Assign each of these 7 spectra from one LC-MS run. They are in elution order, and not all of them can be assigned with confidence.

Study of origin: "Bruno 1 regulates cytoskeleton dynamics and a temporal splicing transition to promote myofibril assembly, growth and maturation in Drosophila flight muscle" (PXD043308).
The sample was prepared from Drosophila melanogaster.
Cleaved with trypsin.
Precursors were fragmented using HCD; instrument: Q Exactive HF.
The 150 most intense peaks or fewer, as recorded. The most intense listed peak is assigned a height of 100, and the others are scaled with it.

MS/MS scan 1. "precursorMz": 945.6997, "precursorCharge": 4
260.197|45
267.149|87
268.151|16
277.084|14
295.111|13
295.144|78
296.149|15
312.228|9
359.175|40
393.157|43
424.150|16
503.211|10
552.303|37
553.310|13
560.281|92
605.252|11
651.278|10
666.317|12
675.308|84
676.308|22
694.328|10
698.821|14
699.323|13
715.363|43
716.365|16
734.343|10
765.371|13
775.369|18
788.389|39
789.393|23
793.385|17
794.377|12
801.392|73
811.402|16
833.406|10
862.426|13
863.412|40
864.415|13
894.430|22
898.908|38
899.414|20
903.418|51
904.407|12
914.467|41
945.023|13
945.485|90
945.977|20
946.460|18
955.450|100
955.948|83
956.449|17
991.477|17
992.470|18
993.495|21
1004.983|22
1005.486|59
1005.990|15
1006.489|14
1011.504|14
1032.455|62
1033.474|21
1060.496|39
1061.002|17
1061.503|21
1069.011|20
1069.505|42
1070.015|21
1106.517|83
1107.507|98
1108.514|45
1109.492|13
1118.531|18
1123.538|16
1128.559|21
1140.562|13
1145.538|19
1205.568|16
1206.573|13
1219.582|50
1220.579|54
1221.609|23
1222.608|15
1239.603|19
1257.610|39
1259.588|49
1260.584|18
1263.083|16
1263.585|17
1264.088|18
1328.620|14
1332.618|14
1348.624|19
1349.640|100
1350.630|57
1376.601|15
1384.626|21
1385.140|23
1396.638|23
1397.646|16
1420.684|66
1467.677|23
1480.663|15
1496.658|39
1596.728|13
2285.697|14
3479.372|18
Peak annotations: y5 (560.281) | y6 (675.308) | y7 (788.389) | y8 (903.418) | y9 (1032.455) | y10 (1145.538) | y11 (1259.588) | y12 (1396.638) | y12 2+ (698.821) | y13 (1467.677) | y13 2+ (734.343) | y14 (1596.728) | y16 2+ (898.908) | y17 2+ (955.450) | y18 2+ (1004.983) | y19 2+ (1069.011) | y20 2+ (1118.531) | y22 2+ (1205.568) | y23 2+ (1263.083) | y25 2+ (1384.626) | b2 (295.144) | b8 (811.402) | b10 (1011.504) | y19-NH3 2+ (1060.496) | b7-H2O (694.328) | b8-H2O (793.385) | b9-H2O (894.430) | b10-H2O (993.495) | a2 (267.149) | a2 isotope (268.151) | b2 isotope (296.149) | y6 isotope (676.308) | y12 2+ isotope (699.323) | y7 isotope (789.393) | y16 2+ isotope (899.414) | y17 2+ isotope (955.948) | y17 2+ 2nd isotope (956.449) | y18 2+ isotope (1005.486) | y18 2+ 2nd isotope (1005.990) | y18 2+ 3rd isotope (1006.489) | y19-NH3 2+ isotope (1061.002) | y19-NH3 2+ 2nd isotope (1061.503) | y19 2+ isotope (1069.505) | y19 2+ 2nd isotope (1070.015) | y11 isotope (1260.584) | y23 2+ isotope (1263.585) | y23 2+ 2nd isotope (1264.088) | y25 2+ isotope (1385.140) | y12 isotope (1397.646)
Ranked matches: {"FFVSSGSVTVNEDSSVQVLAEEAHNIEDIDANEAR via the M+1 peak": "98%"}

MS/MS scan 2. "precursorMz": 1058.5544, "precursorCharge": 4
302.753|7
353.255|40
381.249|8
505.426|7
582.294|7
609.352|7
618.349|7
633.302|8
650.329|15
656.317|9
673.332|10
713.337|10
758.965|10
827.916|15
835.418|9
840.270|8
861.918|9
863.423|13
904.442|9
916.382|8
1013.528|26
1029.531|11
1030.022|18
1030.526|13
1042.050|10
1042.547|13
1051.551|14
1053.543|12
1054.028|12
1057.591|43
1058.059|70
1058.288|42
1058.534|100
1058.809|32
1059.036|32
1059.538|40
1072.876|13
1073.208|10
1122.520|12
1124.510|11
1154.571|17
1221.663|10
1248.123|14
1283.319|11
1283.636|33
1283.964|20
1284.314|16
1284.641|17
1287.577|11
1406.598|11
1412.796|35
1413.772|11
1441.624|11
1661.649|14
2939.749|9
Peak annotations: y5 (650.329) | y8 (863.423) | y10 (1124.510) | y11 (1287.577) | y35 3+ (1283.319) | b4 (381.249) | b10 (1013.528) | y5-NH3 (633.302) | y12-H2O (1406.598) | a4 (353.255) | p-NH3 4+ (1053.543)
Ranked matches: {"LPGISETAMIFAGVDVTREPIPVLPTVHYNM[+15.9949]GGVPTNYR via the M+3 peak": "60%"}

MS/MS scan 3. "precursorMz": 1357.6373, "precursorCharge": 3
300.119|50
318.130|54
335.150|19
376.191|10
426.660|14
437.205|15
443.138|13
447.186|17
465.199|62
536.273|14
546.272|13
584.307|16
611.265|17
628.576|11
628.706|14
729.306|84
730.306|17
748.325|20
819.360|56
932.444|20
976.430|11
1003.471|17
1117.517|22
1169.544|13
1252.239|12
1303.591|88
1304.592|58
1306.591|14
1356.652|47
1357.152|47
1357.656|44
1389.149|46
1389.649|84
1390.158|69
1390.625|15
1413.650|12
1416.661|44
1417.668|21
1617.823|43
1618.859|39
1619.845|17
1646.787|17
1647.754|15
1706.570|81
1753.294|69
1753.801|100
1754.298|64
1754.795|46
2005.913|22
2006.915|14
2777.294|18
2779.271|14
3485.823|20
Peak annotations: y2 (335.150) | y4 (611.265) | y5 (748.325) | y6 (819.360) | y7 (932.444) | y8 (1003.471) | y9 (1117.517) | y11 (1303.591) | y12 (1416.661) | y14 (1646.787) | y17 (2005.913) | y24 (2777.294) | y24 2+ (1389.149) | y31 2+ (1753.294) | b3 (318.130) | b4 (465.199) | b3-H2O (300.119) | b4-H2O (447.186) | a4 (437.205) | PDDD internal (443.138) | PPEFI internal (584.307) | y11 isotope (1304.592) | y24 2+ isotope (1389.649) | y24 2+ 2nd isotope (1390.158) | y12 isotope (1417.668) | y31 2+ isotope (1753.801) | y31 2+ 2nd isotope (1754.298) | y31 2+ 3rd isotope (1754.795) | y17 isotope (2006.915)
Ranked matches: {"STEFVPDDDTGKPPEFITSPFDMVIGENALAHFEC[+57.0215]R via the M+2 peak": "90%"}

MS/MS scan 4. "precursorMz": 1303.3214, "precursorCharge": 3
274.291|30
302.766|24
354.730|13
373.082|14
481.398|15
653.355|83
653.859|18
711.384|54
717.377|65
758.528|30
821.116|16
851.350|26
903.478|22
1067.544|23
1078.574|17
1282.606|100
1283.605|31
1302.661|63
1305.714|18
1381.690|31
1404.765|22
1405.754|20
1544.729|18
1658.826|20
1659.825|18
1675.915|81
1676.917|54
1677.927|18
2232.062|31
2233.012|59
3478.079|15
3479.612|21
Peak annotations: y6 (717.377) | y8 (903.478) | y11 (1282.606) | y12 (1381.690) | y13 (1544.729) | y19 (2233.012) | b6 (711.384) | b10 (1078.574) | b12 (1305.714) | b12 2+ (653.355) | b13 (1404.765) | b16 (1675.915) | b12 2+ isotope (653.859) | y11 isotope (1283.605) | b16 isotope (1676.917) | b16 2nd isotope (1677.927)
Ranked matches: {"HTVLLM[+15.9949]PNGVNLVTGIPFEAEN[+0.9840]YVSEYSVAQEELK": "50%", "HTVLLM[+15.9949]PNGVNLVTGIPFEAENYVSEYSVAQEELK via the M+1 peak": "40%"}

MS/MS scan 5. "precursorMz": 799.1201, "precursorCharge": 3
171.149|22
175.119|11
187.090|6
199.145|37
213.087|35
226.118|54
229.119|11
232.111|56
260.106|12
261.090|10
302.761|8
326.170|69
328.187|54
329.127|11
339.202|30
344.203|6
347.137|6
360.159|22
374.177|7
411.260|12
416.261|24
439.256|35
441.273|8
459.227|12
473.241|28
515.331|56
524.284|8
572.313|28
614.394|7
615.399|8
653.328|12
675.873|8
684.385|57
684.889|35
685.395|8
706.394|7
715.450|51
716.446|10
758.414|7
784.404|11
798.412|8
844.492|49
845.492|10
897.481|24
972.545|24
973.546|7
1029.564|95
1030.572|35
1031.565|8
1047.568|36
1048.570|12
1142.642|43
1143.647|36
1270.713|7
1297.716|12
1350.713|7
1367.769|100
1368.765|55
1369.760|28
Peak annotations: y1 (175.119) | y3 (416.261) | y4 (515.331) | y5 (614.394) | y6 (715.450) | y7 (844.492) | y8 (972.545) | y9 (1029.564) | y10 (1142.642) | y11 (1270.713) | y12 (1367.769) | y12 2+ (684.385) | b2 (199.145) | b3 (328.187) | b4 (459.227) | b5 (572.313) | y12-NH3 2+ (675.873) | a2 (171.149) | PQ internal (226.118) | VE internal (229.119) | EM internal (261.090) | LPQ internal (339.202) | VEM internal (360.159) | EML internal (374.177) | DILP internal (439.256) | VEML internal (473.241) | PQLGQ internal (524.284) | PQLGQE internal (653.328) | y5 isotope (615.399) | y12 2+ isotope (684.889) | y12 2+ 2nd isotope (685.395) | y7 isotope (845.492) | y8 isotope (973.546) | y9 isotope (1030.572) | y10 isotope (1143.647) | y12 isotope (1368.765) | y12 2nd isotope (1369.760)
Ranked matches: {"VVEMLP[+15.9949]DILPQLGQETVVQLR via the M+2 peak": "85%"}

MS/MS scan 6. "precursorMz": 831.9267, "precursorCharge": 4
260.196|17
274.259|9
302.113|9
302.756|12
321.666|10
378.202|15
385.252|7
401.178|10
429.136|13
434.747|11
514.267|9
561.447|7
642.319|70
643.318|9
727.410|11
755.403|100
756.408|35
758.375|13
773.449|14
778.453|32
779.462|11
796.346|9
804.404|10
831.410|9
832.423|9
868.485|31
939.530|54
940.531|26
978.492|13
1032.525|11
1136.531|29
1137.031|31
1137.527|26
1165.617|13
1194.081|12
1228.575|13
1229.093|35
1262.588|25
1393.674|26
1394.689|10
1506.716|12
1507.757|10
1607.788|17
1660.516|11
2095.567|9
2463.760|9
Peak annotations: y2 (260.196) | y6 (773.449) | y9 (1032.525) | y12 (1393.674) | y14 (1607.788) | y14 2+ (804.404) | y20 2+ (1136.531) | y22 2+ (1228.575) | b3 (401.178) | b4 (514.267) | b5 (642.319) | b5 2+ (321.666) | b6 (755.403) | b6 2+ (378.202) | b7 (868.485) | b7 2+ (434.747) | b8 (939.530) | a6 (727.410) | b5 isotope (643.318) | b6 isotope (756.408) | b8 isotope (940.531) | y20 2+ isotope (1137.031) | y20 2+ 2nd isotope (1137.527) | y12 isotope (1394.689)
Ranked matches: {"REDLQLIAISDDSFLTLMTESGDLREDLK via the M+1 peak": "90%"}

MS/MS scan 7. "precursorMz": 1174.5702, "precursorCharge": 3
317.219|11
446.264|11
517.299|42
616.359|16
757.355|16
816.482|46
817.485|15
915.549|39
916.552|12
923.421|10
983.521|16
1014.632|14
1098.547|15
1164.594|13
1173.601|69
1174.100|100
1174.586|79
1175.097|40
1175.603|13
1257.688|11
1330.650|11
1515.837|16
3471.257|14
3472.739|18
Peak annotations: y3 (317.219) | y4 (446.264) | y5 (517.299) | y6 (616.359) | y8 (816.482) | y9 (915.549) | y10 (1014.632) | y12 (1257.688) | b7 (757.355) | b9 (983.521) | b10 (1098.547) | y8 isotope (817.485) | y9 isotope (916.552)
Ranked matches: {"NTSFHGILLDSVM[+15.9949]EGEEEMQN[+0.9840]QVVSLVAEGIK via the M+1 peak": "40%", "NTSFHGILLDSVM[+15.9949]EGEEEMQNQVVSLVAEGIK via the M+2 peak": "25%", "NTSFHGILLDSVM[+15.9949]EGEEEMQNQ[+0.9840]VVSLVAEGIK via the M+1 peak": "10%", "NTSFHGILLDSVMEGEEEM[+15.9949]QNQVVSLVAEGIK via the M+2 peak": "5%"}